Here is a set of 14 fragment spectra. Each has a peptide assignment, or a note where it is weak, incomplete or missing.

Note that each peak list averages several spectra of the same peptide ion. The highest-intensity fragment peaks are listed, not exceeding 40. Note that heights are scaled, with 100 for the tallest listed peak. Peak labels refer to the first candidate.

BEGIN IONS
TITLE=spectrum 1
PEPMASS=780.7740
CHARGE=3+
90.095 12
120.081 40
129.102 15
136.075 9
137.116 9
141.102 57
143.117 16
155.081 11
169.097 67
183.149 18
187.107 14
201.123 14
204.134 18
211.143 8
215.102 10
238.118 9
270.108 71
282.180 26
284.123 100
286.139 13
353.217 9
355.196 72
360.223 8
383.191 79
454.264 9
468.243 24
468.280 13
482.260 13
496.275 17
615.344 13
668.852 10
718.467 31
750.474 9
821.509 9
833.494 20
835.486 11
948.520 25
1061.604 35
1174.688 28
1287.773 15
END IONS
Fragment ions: y2 +GK (204.134), y4 +GV (360.223), y7 +GPT (615.344), b9 (948.520), b10 +I (1061.604), y1-H2O (129.102), y2-NH3 (187.107), imm(F) (120.081)
Interpretation: AGLADPNR[+28.0313]P[+28.0313]IGSFLFLGPTGVGK
Estimated confidence: 0.60
Next best: another sequence or form (0.40)

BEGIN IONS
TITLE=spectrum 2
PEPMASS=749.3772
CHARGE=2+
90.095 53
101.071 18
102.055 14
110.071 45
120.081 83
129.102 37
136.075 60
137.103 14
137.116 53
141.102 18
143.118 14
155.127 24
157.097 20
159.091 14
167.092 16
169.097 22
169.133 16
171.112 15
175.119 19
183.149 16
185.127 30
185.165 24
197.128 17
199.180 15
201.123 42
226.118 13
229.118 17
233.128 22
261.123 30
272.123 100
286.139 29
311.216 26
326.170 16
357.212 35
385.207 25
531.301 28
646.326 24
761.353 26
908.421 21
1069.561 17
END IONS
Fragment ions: b2 +VG (157.097), b3 +D (272.123), b4 +I (385.207), a2 (129.102), a4 (357.212), GDI internal (286.139), imm(F) (120.081), imm(Y) (136.075)
Interpretation: VGDIVIFN[+0.9840]DGYGVK[+0.9840]
Estimated confidence: 0.60
Next best: another sequence or form (0.40)

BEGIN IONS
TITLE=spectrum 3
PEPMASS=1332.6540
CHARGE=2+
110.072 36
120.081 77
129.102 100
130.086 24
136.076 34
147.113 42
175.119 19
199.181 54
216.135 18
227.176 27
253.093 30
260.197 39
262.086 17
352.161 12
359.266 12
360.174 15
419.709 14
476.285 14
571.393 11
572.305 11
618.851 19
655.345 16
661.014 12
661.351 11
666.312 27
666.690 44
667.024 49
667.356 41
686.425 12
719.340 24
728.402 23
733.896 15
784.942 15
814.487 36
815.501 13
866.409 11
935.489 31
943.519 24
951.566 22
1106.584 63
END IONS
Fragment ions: y1 +K (147.113), y2 +L (260.197), y3 +V (359.266), y8 (951.566), y11 2+ +GEV (618.851), y13 2+ +TE (733.896), b2 +SK (216.135), b5 +LEN (572.305), b6 +M[+15.9949] (719.340), b7 +F (866.409), y1-H2O (129.102), y1-NH3 (130.086), b6-CH4SO (655.345), imm(H) (110.072), imm(F) (120.081)
Interpretation: SKLENM[+15.9949]FANM[+15.9949]TEGEVHEVNIVLK
Estimated confidence: 0.99
Mods: oxidation on M6 and oxidation on M10; Chemical formula: C114H186N30O39S2; From protein: Translation initiation factor IF-2 (infB, P0A705); Protein positions: 672-694; Order taken from the database: S1-K2, L3-N5, A8-M10, T11-E12, G13-V15, H16-I20

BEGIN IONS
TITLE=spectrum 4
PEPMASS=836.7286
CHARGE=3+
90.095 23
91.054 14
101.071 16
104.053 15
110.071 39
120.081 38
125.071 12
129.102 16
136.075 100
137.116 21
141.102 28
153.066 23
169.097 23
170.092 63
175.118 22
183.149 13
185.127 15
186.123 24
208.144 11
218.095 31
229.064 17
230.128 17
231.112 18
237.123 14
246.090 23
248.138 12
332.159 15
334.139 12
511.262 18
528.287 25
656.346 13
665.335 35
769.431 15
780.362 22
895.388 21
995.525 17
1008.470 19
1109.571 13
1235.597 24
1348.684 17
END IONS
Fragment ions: y1 +R (175.118), y5 (665.335), y6 +D (780.362), y7 +D (895.388), y8 +L (1008.470), y10 +NL (1235.597), y11 +I (1348.684), b2 +NM (246.090), b2-NH3 (229.064), a2 (218.095), imm(Q) (101.071), imm(M) (104.053), imm(F) (120.081), imm(Y) (136.075)
Interpretation: NMSTYVDYK[+58.0055]INLLDDNQFTR
Estimated confidence: 0.90
Mods: carboxymethylation on K9; Chemical formula: C109H166N28O38S; From protein: Outer membrane porin C (ompC, P06996); Protein positions: 330-349; Order taken from the database: N1-M2, S3-K9, N11-L12, N16-T19

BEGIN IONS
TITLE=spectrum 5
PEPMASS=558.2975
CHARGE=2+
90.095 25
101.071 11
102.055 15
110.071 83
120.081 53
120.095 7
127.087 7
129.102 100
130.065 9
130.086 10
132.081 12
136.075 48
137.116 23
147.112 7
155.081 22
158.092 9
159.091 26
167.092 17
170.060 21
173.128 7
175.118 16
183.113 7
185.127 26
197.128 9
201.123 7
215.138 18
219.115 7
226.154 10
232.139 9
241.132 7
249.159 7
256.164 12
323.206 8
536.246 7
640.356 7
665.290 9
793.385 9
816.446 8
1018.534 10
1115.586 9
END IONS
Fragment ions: y1 +R (175.118), y4 +TME (536.246), y5 +E (665.290), y6 +K (793.385), y8 +PK (1018.534), b3 +PPK (323.206), b4 2+ +K (226.154), y1-NH3 (158.092), precursor (1115.586), imm(E) (102.055)
Interpretation: PPKKETMER
Estimated confidence: 0.90
Mods: none; Chemical formula: C47H82N14O15S; From protein: Pyruvate formate-lyase 1-activating enzyme (pflA, P0A9N4); Protein positions: 224-232; Order taken from the database: P2-K3, T6-E8

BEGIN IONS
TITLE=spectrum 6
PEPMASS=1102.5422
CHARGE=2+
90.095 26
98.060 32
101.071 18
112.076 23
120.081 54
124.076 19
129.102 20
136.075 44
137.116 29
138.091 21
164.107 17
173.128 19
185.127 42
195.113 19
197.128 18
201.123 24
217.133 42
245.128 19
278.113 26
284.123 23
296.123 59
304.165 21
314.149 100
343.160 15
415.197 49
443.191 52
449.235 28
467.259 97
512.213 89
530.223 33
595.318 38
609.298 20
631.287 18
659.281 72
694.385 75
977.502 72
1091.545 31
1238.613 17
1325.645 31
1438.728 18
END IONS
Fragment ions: y3 +NAR[-17.0265] (343.160), b3-NH3 (296.123), b4-NH3 (443.191), b5-NH3 (530.223), a1 (101.071), imm(F) (120.081)
Interpretation: QSPFSFVLSFNPADVQPNAR[-17.0265]
Estimated confidence: 0.60
Next best: another sequence or form (0.40)

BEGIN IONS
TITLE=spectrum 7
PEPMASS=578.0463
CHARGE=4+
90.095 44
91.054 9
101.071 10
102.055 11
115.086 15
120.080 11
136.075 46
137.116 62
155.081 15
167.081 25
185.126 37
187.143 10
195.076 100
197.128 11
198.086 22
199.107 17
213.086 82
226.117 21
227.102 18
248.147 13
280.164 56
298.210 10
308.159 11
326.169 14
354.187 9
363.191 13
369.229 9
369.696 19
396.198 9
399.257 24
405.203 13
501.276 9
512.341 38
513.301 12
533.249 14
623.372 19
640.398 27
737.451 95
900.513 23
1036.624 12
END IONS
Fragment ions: y1 +R[+10.0083] (185.126), y2 +I (298.210), y3 +T (399.257), y4 +L (512.341), y5 +Q (640.398), y6 +P (737.451), y6 2+ (369.229), y7 +Y (900.513), y8 +K[+8.0142] (1036.624), y5-NH3 (623.372), a1 (102.055), imm(Q) (101.071), imm(Y) (136.075)
Interpretation: EMLLDAMENPEK[+8.0142]YPQLTIR[+10.0083]
Estimated confidence: 0.90
Mods: a heavy SILAC label on K12 and a heavy SILAC label on R19; Chemical formula: C88[13C]12H163N19[15N]6O32S2; From protein: Formate acetyltransferase 1 (pflB, P09373); Protein positions: 714-732; Order taken from the database: E1-E11

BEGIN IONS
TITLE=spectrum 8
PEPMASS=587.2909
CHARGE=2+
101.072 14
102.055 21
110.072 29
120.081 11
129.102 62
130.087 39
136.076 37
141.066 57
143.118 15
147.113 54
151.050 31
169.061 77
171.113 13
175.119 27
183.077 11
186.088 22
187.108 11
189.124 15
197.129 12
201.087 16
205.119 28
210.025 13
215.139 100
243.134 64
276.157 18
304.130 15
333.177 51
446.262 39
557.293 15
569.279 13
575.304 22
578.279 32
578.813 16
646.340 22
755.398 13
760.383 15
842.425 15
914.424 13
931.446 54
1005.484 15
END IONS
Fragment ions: y1 +K[+58.0055] (205.119), y2 +A (276.157), y3 +G (333.177), y4 +L (446.262), y5 +E (575.304), y6 +A (646.340), y7 +N (760.383), y9 +GN (931.446), b2 +LE (243.134), y1-H2O (187.108), y5-H2O (557.293), y9-NH3 (914.424), a2 (215.139), LG-CO internal (143.118), LG internal (171.113), AE-H2O internal (183.077), NA internal (186.088), AE internal (201.087), imm(E) (102.055)
Interpretation: LEGNNAELGAK[+58.0055]
Estimated confidence: 0.99
Mods: carboxymethylation on K11; Chemical formula: C48H80N14O20; From protein: Succinate--CoA ligase [ADP-forming] subunit beta (sucC, P0A836); Protein positions: 349-359; Order taken from the database: L1-E2, G3-N4

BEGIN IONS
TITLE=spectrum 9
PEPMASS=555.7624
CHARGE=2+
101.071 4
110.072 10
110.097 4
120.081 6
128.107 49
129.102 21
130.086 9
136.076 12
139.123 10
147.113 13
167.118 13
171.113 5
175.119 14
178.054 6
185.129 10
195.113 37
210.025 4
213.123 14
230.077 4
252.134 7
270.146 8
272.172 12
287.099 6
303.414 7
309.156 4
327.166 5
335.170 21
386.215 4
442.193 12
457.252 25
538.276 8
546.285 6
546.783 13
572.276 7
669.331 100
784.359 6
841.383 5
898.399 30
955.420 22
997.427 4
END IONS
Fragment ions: y1 +R (175.119), y2 +P (272.172), y3 +N (386.215), y4 +A (457.252), y5 +D (572.276), y6 +P (669.331), y6 2+ (335.170), y7 +D (784.359), y8 +G (841.383), y9 +G (898.399), y10 +G (955.420), b2 +[+42.0106]-LG (213.123), b3 +G (270.146), b4 +G (327.166), b5 +D (442.193), b2-H2O (195.113), b3-H2O (252.134), b4-H2O (309.156), a1 (128.107), a2 (185.129), GGD internal (230.077), GGGD internal (287.099)
Interpretation: [+42.0106]-LGGGDPDANPR
Estimated confidence: 0.99
Mods: acetylation on the N-terminus; Chemical formula: C45H71N15O18; From protein: Probable transcriptional regulatory protein YebC (yebC, P0A8A0); Protein positions: 38-48; Order taken from the database: none

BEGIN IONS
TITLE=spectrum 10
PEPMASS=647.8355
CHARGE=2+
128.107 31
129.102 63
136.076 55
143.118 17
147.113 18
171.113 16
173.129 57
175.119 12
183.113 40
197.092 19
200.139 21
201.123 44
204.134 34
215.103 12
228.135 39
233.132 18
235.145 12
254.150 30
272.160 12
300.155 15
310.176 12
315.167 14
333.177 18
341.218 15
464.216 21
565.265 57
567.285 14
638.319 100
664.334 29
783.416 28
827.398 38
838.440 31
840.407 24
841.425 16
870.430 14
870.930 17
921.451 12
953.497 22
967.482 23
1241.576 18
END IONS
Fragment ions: y1 +R (175.119), y4 +YQT (567.285), y5 +A (638.319), y7 +SI (838.440), y8 +E (967.482), b2 +[+42.0106]-AT (215.103), b2-H2O (197.092), b3-H2O (310.176), SIA-H2O internal (254.150), SIA internal (272.160), AYQT internal (464.216), imm(Y) (136.076)
Interpretation: [+42.0106]-ATLESIAYQTR
Estimated confidence: 0.99
Mods: acetylation on the N-terminus; Chemical formula: C56H91N15O20; From protein: Glycerol kinase (glpK, P0A6F3); Protein positions: 380-390; Order taken from the database: A1-T2, S5-I6, Y8-T10

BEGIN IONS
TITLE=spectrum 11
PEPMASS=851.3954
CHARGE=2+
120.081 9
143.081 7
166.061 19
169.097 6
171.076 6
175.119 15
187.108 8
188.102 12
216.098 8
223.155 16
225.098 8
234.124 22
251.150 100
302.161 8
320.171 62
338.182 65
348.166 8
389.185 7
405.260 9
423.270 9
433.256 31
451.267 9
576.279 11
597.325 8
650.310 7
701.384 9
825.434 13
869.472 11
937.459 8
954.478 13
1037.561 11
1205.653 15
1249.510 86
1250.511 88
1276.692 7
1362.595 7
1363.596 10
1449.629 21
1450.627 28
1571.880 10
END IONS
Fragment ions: y1 +R (175.119), b2 +LH (251.150), b3 +S (338.182), b4 +I (451.267), b3-H2O (320.171), b4-H2O (433.256), a2 (223.155), a4 (423.270), imm(F) (120.081)
Interpretation: LHSIPVCNCPFNSDR
Estimated confidence: 0.90
Mods: none; Chemical formula: C72H112N22O22S2; Order taken from the database: L1-H2, P5-D14

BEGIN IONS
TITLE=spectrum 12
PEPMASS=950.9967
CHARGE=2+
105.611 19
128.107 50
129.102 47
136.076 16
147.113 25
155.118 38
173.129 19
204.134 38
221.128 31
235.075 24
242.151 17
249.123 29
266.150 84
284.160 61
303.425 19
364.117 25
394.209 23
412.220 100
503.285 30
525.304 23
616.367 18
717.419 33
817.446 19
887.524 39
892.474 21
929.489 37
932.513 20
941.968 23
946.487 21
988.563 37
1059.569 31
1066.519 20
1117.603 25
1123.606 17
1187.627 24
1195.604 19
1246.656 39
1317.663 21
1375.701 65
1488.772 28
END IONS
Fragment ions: y1 +K (147.113), y4 +EQV (503.285), y5 +I (616.367), y6 +T (717.419), y8 +GL (887.524), y9 +T (988.563), y10 +E (1117.603), y11 +E (1246.656), y12 +E (1375.701), y13 +I (1488.772), a1 (129.102)
Interpretation: [+43.0058]-LQQIEEETGLTIEQVK
Estimated confidence: 0.99
Mods: carbamylation on the N-terminus; Chemical formula: C81H137N21O31; From protein: RNA polymerase sigma factor RpoD (rpoD, P00579); Protein positions: 344-359; Order taken from the database: L1-Q3, G9-L10, E13-V15

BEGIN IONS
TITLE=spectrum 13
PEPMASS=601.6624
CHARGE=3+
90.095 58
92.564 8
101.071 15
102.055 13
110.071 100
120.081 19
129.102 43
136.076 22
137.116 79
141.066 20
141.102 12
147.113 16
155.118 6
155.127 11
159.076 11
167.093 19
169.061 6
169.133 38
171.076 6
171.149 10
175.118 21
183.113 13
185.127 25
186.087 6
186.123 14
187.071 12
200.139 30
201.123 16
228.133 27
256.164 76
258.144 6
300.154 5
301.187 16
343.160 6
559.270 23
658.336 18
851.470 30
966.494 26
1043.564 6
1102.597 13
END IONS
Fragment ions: y1 +R[+10.0083] (185.127), y2 +A (256.164), y5 +TSD (559.270), y6 +V (658.336), y8 +GK[+8.0142] (851.470), y9 +D (966.494), b2 +AD (187.071), b3 +L (300.154), b2-H2O (169.061), a2 (159.076), DLN internal (343.160)
Interpretation: ADLNVPVKDGK[+8.0142]VTSDAR[+10.0083]
Estimated confidence: 0.99
Mods: a heavy SILAC label on K11 and a heavy SILAC label on R17; Chemical formula: C63[13C]12H129N17[15N]6O27; From protein: Phosphoglycerate kinase (pgk, P0A799); Protein positions: 20-36; Order taken from the database: A1-D2, N4-K8, G10-K11, T13-D15

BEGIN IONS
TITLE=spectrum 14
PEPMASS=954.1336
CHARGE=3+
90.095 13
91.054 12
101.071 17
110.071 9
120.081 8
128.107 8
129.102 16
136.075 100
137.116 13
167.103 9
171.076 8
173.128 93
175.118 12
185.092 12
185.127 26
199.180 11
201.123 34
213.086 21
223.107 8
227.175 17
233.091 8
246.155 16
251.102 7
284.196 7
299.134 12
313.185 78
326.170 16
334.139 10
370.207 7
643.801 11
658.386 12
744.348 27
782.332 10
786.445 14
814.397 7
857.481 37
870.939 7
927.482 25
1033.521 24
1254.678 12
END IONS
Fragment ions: y1 +R[+10.0083] (185.127), y3 +GA (313.185), y8 (744.348), y12 2+ (643.801), y15 2+ +VLE (814.397), y16 2+ +L (870.939), y17 2+ +L (927.482), y19 2+ +PD (1033.521), b2 +TV (201.123), a2 (173.128), PD-CO internal (185.092), LL-CO internal (199.180), PD internal (213.086), YS-CO internal (223.107), LL internal (227.175), YS-H2O internal (233.091), YS internal (251.102), PDL internal (326.170), imm(F) (120.081), imm(Y) (136.075)
Interpretation: TVYSTENPDLLVLEFR[+10.0083]NDTSAGDGAR[+10.0083]
Estimated confidence: 0.90
Mods: a heavy SILAC label on R16 and a heavy SILAC label on R26; Chemical formula: C109[13C]12H190N26[15N]8O45; From protein: Phosphoribosylaminoimidazole-succinocarboxamide synthase (purC, P0A7D7); Protein positions: 14-39; Order taken from the database: T1-V2, Y3-N7, P8-D9, V12-E14, F15-D18, T19-D23, G24-A25

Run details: organism=Escherichia coli. Fragmentation technique: HCD.